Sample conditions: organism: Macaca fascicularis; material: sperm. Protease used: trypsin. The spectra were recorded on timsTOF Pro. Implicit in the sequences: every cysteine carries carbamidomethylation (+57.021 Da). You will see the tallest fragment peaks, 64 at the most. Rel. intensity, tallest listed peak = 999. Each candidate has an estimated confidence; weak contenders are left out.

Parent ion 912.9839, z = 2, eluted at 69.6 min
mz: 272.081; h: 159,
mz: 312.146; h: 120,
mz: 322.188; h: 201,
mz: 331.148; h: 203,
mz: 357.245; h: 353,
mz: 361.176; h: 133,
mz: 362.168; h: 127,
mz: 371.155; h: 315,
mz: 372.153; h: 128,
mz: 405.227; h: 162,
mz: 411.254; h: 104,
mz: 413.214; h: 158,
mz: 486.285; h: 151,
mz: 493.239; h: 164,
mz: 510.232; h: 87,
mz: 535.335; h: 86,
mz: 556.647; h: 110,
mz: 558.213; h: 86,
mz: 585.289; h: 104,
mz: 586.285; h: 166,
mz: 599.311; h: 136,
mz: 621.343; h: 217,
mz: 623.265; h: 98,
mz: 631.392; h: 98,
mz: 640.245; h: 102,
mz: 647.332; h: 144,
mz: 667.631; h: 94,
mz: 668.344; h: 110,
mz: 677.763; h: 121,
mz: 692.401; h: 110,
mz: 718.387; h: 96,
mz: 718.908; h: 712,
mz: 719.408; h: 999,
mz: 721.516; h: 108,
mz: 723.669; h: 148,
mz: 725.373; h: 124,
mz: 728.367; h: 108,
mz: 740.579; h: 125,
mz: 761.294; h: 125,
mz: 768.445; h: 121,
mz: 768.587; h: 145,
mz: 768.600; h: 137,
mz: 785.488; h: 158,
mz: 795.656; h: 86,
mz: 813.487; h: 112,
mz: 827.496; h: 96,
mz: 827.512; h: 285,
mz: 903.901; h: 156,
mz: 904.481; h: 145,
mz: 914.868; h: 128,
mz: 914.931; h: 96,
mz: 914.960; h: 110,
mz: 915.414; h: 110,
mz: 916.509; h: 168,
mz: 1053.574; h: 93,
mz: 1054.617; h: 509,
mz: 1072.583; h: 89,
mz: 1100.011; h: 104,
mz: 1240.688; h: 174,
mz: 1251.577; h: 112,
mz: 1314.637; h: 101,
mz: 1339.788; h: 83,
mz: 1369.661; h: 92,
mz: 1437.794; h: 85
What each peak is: 357.245 (y3) | 1054.617 (y11) | 1240.688 (y12) | 1339.788 (y13) | 718.908 (y14 2+) | 768.445 (y15 2+) | 585.289 (b6) | 915.414 (b9) | 1369.661 (b14) | 272.081 (b3-H2O) | 371.155 (b4-H2O) | 904.481 (precursor-NH3 2+) | 719.408 (y14 2+ isotope)
Peptide call: DSSVPVWSGVNIAGVPLK, 90%
Elemental formula: C83H133N21O25 | Backbone bonds with an ion: 8 of 17 | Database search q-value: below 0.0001 | Precursor neutral mass: 1823.953 Da | Termini: one end was not made by the enzyme